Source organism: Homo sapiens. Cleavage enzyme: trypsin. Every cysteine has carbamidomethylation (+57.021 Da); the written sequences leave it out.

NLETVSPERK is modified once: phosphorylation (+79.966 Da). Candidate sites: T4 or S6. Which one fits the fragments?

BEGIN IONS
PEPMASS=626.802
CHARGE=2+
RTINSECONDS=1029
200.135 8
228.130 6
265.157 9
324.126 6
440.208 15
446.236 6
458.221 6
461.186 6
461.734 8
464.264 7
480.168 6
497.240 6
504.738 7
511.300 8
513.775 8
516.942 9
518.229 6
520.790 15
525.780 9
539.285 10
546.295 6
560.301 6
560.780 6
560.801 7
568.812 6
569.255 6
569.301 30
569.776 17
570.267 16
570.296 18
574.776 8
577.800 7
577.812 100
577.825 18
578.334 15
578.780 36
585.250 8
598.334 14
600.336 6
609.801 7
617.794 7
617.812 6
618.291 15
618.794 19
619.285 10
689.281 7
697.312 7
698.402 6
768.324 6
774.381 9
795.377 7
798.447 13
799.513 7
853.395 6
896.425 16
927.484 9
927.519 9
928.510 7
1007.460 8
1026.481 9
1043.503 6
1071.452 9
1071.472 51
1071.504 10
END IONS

Compatible with b4 at 458.221 and y6 at 795.377: S6. Not compatible: T4. So it is S6: NLETVS(ph)PERK.

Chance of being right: 0.99
Annotated peaks:
228.130 b2
440.208 b4-H2O
458.221 b4
511.300 y4-H2O
520.790 y9-H3PO4²⁺
539.285 b5-H2O
560.780 y9-H2O²⁺
569.776 y9²⁺
577.812 parent-H3PO4²⁺
598.334 y5-H3PO4
617.794 parent-H2O²⁺
618.291 parent-NH3²⁺
618.794 parent-NH3²⁺ iso1
795.377 y6
798.447 y7-H3PO4
896.425 y7
927.484 y8-H3PO4
1007.460 y8-H2O